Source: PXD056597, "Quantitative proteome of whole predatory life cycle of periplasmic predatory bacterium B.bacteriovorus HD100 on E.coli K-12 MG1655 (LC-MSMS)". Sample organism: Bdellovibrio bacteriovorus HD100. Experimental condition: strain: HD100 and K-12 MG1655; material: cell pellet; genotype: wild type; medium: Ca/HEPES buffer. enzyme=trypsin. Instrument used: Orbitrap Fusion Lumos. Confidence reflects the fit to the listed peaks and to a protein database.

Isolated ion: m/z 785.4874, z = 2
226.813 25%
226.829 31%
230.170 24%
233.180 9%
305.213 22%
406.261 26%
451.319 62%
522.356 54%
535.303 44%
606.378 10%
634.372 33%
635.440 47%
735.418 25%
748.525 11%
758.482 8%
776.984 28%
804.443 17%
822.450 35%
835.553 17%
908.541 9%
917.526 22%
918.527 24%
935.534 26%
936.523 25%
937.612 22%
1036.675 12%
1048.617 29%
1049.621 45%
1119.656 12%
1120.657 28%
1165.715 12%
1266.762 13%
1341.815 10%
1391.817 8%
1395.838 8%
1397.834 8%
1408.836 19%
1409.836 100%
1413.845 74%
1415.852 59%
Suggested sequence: (tmtpro)-TEVTSILAK(tmtpro)
Reliability: very strong
Alternatives: none in contention
Modifications: a TMTpro tag on the N-terminus and a TMTpro tag on K9 | Calculated monoisotopic mass: 1568.9635 Da | Explained intensity: 47% | Protein match: Succinyl-diaminopimelate desuccinylase (dapE, Q6MRF8) | Protein's organism: Bdellovibrio bacteriovorus
Matched peaks: 305.213 intact tag, 406.261 b1, 451.319 y1, 522.356 y2, 535.303 b2, 606.378 a3, 634.372 b3, 635.440 y3, 735.418 b4, 748.525 y4, 804.443 b5-H2O, 822.450 b5, 835.553 y5, 917.526 b6-H2O, 918.527 b6-H2O+i, 935.534 b6, 1048.617 b7, 1119.656 b8